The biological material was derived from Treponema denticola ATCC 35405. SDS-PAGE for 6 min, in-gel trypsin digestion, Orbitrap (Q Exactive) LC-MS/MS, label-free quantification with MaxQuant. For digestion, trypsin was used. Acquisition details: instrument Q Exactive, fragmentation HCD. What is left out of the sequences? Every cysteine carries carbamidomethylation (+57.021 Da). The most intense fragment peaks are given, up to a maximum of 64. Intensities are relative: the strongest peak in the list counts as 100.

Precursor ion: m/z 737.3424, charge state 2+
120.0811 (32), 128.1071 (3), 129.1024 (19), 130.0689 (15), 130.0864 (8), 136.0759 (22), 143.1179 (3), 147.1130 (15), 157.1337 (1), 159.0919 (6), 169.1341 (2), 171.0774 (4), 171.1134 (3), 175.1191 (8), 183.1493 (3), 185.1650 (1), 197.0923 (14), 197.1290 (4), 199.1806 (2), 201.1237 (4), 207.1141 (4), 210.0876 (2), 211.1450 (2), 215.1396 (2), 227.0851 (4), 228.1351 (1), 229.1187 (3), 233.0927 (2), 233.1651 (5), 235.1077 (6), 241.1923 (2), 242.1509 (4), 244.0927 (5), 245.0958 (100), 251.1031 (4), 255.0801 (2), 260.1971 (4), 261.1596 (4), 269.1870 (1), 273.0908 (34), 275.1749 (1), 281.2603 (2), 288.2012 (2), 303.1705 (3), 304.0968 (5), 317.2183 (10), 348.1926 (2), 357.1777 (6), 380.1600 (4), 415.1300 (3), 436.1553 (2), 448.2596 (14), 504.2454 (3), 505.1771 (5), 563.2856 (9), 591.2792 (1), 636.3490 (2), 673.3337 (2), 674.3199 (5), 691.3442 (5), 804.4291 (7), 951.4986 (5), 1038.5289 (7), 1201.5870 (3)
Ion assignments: y1 +K at 147.1130; y2 +L at 260.1971; y3 +G at 317.2183; y4 +M at 448.2596; y5 +D at 563.2856; y6 +Q at 691.3442; y7 +L at 804.4291; y8 +F at 951.4986; y9 +S at 1038.5289; y10 +Y at 1201.5870; b2 +[Delta:H(2)C(2)]-DM at 273.0908; b3 +Y at 436.1553; y1-H2O at 129.1024; y1-NH3 at 130.0864; y6-H2O at 673.3337; y6-NH3 at 674.3199; b2-H2O at 255.0801; b4-H2O at 505.1771; a2 at 245.0958; internal GL-CO at 143.1179; internal GL at 171.1134; internal SF-CO at 207.1141; internal YS-H2O at 233.0927; internal FL-CO at 233.1651; internal SF at 235.1077; internal LQ at 242.1509; internal QD at 244.0927; internal YS at 251.1031; internal FL at 261.1596; internal DMG at 304.0968; internal SFL at 348.1926; internal LQD at 357.1777; internal FLQD at 504.2454; imm(F) at 120.0811; imm(Y) at 136.0759
Sequence: [Delta:H(2)C(2)]-DMYSFLQDMGLK
Estimated confidence: likely, 80%
Other candidates: n/a